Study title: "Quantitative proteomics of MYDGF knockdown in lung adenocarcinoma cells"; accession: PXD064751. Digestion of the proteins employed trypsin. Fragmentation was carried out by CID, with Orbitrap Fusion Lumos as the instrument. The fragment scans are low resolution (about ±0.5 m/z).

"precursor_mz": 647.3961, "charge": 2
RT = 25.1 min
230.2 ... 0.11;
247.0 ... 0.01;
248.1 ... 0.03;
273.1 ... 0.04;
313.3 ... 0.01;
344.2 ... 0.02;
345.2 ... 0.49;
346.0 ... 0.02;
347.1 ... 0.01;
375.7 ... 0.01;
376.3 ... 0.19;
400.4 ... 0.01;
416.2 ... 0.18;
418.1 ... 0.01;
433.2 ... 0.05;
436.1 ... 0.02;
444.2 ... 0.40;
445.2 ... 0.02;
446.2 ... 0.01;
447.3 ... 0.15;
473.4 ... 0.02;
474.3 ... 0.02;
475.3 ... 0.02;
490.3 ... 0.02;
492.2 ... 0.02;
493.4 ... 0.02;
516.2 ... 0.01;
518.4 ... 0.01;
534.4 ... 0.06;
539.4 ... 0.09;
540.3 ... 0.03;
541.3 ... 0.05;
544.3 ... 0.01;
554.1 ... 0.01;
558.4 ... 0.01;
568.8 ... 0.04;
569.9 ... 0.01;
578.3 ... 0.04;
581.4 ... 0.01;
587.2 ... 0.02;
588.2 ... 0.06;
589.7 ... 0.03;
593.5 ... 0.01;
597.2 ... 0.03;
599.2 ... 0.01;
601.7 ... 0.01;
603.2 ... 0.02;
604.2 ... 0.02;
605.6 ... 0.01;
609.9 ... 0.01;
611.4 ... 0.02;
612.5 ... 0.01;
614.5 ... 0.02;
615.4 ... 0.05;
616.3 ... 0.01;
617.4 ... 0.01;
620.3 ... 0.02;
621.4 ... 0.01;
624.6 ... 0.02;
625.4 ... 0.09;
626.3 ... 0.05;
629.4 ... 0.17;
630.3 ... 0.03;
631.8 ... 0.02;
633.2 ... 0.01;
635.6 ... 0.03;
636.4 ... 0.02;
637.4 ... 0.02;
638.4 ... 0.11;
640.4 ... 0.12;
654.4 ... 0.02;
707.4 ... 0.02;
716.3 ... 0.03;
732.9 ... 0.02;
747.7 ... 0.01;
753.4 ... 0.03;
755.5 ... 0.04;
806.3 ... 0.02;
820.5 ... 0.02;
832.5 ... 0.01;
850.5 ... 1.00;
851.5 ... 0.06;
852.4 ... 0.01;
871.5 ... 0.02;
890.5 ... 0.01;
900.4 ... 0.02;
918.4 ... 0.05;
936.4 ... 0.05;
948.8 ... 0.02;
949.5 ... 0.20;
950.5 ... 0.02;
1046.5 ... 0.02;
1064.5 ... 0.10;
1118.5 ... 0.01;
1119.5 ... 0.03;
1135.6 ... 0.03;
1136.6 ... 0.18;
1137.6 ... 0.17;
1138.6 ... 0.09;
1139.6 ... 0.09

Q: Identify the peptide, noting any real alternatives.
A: [+229.1629]-DVPITYK[+229.1629], very strong, 99%

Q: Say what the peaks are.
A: 345.2 b1, 376.3 y1, 416.2 a2, 444.2 b2, 445.2 b2+i, 475.3 y6²⁺, 539.4 y2, 540.3 y2+i, 541.3 b3, 638.4 parent-H2O²⁺, 640.4 y3, 654.4 b4, 753.4 y4, 755.5 b5, 850.5 y5, 851.5 y5+i, 918.4 b6, 949.5 y6, 950.5 y6+i

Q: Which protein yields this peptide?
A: DNA-directed RNA polymerase III subunit RPC2 (POLR3B, Q9NW08), residues 853 to 859.

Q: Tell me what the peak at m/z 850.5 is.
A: The ion at m/z 850.5 is y5, corresponding to the last 5 residues (PITYK), charge 1+.

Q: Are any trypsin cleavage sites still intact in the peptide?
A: It has none.

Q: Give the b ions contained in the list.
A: b1, b2, b3, b4, b5 and b6.